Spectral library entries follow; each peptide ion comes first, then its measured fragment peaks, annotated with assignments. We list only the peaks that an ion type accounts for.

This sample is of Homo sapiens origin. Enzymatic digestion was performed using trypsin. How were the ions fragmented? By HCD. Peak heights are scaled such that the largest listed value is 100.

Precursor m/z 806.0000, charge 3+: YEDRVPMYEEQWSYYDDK
	[101.071, 10.3%] imm(Q)
	[102.055, 15.3%] imm(E)
	[129.102, 12.9%] y1-H2O
	[130.086, 7.8%] y1-NH3
	[136.075, 100.0%] imm(Y)
	[147.112, 14.2%] y1
	[159.091, 37.5%] imm(W)
	[201.105, 8.4%] internal PM-CO
	[223.107, 10.0%] internal SY-CO
	[229.099, 7.5%] internal PM
	[230.113, 2.8%] internal EQ-CO
	[231.096, 3.6%] internal EE-CO
	[240.097, 9.6%] internal EQ-H2O
	[241.081, 8.6%] internal EE-H2O
	[244.127, 4.5%] y2-H2O
	[251.101, 8.7%] internal SY
	[258.107, 6.8%] internal EQ
	[259.091, 5.6%] internal EE
	[262.138, 34.8%] y2
	[265.117, 16.4%] a2
	[274.118, 3.4%] internal WS
	[293.112, 16.2%] b2
	[299.137, 3.3%] internal YY-CO
	[327.132, 3.1%] internal YY
	[377.165, 25.4%] y3
	[380.683, 9.5%] b6^2+
	[392.160, 4.2%] internal PMY
	[394.122, 6.0%] internal YDD
	[422.154, 5.3%] internal YEE
	[521.204, 4.9%] internal PMYE
	[522.216, 4.6%] y4-H2O
	[527.735, 5.2%] b8^2+
	[540.228, 37.4%] y4
	[543.727, 6.6%] y8-H2O^2+
	[564.239, 22.5%] b4
	[592.254, 6.4%] b9^2+
	[635.312, 10.4%] a5
	[650.245, 3.8%] internal PMYEE
	[656.776, 3.4%] b10^2+
	[663.307, 29.1%] b5
	[703.290, 27.7%] y5
	[772.308, 3.2%] y6-H2O
	[790.322, 57.7%] y6
	[813.841, 3.0%] b12^2+
	[863.403, 18.3%] a7
	[891.398, 60.1%] b7
	[976.400, 43.0%] y7
	[1026.464, 14.1%] a8
	[1054.461, 28.0%] b8
	[1086.448, 3.9%] y8-H2O
	[1087.432, 14.2%] y8-NH3
	[1104.457, 7.1%] y8
	[1155.506, 8.5%] a9
	[1183.503, 23.2%] b9
	[1215.486, 3.5%] y9-H2O
	[1233.497, 9.5%] y9
	[1284.551, 7.5%] a10
	[1312.545, 16.7%] b10
	[1362.535, 3.3%] y10
	[1412.599, 6.3%] a11
	[1440.603, 12.1%] b11
Match confidence: 90%